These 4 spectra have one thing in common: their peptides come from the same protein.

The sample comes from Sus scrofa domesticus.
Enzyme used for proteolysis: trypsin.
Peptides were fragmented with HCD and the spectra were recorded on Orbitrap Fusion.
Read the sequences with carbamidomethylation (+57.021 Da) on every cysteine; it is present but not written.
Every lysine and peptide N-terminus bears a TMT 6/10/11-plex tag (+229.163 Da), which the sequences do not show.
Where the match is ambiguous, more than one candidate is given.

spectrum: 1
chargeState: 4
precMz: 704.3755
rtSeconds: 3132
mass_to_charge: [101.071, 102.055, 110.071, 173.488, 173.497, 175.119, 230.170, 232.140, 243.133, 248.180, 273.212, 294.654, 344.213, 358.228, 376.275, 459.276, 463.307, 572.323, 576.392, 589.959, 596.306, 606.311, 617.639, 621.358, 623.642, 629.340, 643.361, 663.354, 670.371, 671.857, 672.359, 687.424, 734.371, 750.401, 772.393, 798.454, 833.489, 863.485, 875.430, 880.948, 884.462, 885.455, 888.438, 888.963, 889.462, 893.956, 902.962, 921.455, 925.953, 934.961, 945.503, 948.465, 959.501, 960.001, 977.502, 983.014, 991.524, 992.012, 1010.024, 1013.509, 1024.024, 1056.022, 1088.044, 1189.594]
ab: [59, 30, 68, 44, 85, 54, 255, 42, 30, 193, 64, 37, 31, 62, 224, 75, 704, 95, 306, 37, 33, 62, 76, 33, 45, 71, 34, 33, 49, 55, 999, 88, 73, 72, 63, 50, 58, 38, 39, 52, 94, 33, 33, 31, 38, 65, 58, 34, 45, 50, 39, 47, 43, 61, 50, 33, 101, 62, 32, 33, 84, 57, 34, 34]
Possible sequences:
1. QTM(+15.99)QVDEHARPQTTLEQLSK (99%)
Annotated peaks: y1+ 376.275; y2+ 463.307; y3+ 576.392; y5+ 833.489; y15++ 991.524; b1+ 358.228; b2+ 459.276; b3+ 606.311; b4+ 734.371; b6+ 948.465; b13+++ 589.959; b14++ 934.961; b14+++ 623.642; b16++ 1056.022; y4-NH3+ 687.424; y4-NH3++ 344.213; y15-NH3++ 983.014; b4-CH4SO+ 670.371; b6-CH4SO+ 884.462; b7-CH4SO+ 1013.509; b13-H2O++ 875.430; b14-H2O++ 925.953; Imm-Q 101.071; Imm-E 102.055; Imm-H 110.071; cleaved tag 230.170

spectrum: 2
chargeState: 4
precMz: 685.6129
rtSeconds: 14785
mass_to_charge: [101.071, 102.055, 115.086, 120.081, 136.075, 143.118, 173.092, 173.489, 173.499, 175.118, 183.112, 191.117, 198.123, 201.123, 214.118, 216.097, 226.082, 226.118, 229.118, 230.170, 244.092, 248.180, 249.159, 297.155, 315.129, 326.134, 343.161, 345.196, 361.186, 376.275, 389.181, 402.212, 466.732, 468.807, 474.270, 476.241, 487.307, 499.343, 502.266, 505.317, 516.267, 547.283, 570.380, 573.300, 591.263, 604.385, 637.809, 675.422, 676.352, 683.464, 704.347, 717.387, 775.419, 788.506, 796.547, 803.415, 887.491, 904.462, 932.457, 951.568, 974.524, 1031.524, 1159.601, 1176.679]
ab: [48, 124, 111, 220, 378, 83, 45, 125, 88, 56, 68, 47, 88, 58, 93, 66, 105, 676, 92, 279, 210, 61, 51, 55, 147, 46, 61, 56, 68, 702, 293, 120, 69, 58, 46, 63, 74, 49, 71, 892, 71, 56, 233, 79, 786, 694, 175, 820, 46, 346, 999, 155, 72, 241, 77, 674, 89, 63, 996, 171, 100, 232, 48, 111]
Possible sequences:
1. DMDLVEVNEAFAPQYLAVEK (99%)
Annotated peaks: y1+ 376.275; y2+ 505.317; y3+ 604.385; y4+ 675.422; y5+ 788.506; y6+ 951.568; y8+ 1176.679; b1+ 345.196; b2+ 476.241; b3+ 591.263; b4+ 704.347; b5+ 803.415; b6+ 932.457; b7+ 1031.524; y2-H2O+ 487.307; a4+ 676.352; a5+ 775.419; a6+ 904.462; internal PQ-CO 198.123; internal DL-CO 201.123; internal VN 214.118; internal NE-CO 216.097; internal NE-H2O 226.082; internal PQ 226.118; internal DL 229.118; internal NE 244.092; internal APQ 297.155; internal NEA 315.129; internal EVN 343.161; internal PQY 389.181; internal PQYL 502.266; internal PQYLA 573.300; Imm-Q 101.071; Imm-E 102.055; Imm-F 120.081; Imm-Y 136.075; cleaved tag 230.170

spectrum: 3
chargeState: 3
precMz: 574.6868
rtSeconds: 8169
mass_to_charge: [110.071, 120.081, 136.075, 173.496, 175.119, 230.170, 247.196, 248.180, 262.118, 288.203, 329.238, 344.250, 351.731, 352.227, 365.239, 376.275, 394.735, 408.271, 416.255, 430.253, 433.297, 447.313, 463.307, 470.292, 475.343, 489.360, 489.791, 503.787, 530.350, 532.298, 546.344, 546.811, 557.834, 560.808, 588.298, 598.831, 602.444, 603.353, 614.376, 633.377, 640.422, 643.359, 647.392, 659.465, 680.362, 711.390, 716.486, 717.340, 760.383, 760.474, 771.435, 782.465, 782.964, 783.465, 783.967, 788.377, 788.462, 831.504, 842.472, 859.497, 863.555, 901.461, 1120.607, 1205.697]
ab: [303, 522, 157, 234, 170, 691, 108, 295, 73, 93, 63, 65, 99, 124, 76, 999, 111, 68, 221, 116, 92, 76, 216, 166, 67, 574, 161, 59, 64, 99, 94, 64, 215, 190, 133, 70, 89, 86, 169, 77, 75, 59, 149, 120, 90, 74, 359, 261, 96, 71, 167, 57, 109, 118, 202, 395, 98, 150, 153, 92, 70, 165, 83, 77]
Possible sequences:
1. RTPFGAFGGLLK (99%)
Annotated peaks: y1+ 376.275; y2+ 489.360; y3+ 602.444; y4+ 659.465; y5+ 716.486; y6+ 863.555; b5+ 788.462; b5++ 394.735; b6+ 859.497; b6++ 430.253; b7++ 503.787; b8++ 532.298; b9+ 1120.607; b9++ 560.808; b2-NH3+ 470.292; b5-NH3+ 771.435; b6-NH3+ 842.472; a6+ 831.504; internal FGG 262.118; Imm-F 120.081; cleaved tag 230.170

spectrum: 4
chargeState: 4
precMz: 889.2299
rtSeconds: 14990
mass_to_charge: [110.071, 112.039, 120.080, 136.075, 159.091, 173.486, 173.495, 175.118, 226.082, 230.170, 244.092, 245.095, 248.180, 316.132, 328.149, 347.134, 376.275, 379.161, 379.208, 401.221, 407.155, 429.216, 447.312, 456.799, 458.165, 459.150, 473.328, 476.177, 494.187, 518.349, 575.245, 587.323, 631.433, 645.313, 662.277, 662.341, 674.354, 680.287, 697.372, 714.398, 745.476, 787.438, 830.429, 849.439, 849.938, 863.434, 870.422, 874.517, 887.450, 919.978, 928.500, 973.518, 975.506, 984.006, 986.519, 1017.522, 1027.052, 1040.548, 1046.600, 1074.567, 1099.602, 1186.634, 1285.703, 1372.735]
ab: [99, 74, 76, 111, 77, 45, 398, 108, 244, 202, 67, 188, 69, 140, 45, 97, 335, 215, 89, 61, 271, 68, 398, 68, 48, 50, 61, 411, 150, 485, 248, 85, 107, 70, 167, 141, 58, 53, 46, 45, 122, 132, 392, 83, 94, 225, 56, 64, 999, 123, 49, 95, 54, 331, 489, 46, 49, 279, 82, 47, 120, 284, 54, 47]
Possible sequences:
1. LEDSLWTGLTDQHIQIPM(+15.99)AITAENLAAK (99%)
Annotated peaks: y1+ 376.275; y2+ 447.312; y3+ 518.349; y4+ 631.433; y5+ 745.476; y6+ 874.517; y8+ 1046.600; b3+ 587.323; b4+ 674.354; b5+ 787.438; b6+ 973.518; b7+ 1074.567; b13++ 863.434; b14++ 919.978; b15++ 984.006; b16++ 1040.548; internal PM(+15.99)A 316.132; internal QHI 379.208; internal IPM(+15.99)A 429.216; Imm-H 110.071; Imm-W 159.091; cleaved tag 230.170

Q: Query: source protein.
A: Acetyl-CoA acyltransferase 2 (ACAA2, A0A8D0NUH5).

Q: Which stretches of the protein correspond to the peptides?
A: RTPFGAFGGLLK (14-25), LEDSLWTGLTDQHIQIPMAITAENLAAK (144-171), QTMQVDEHARPQTTLEQLSK (215-234), DMDLVEVNEAFAPQYLAVEK (313-332).

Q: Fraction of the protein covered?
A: Of 398 residues, they cover 80 (20%).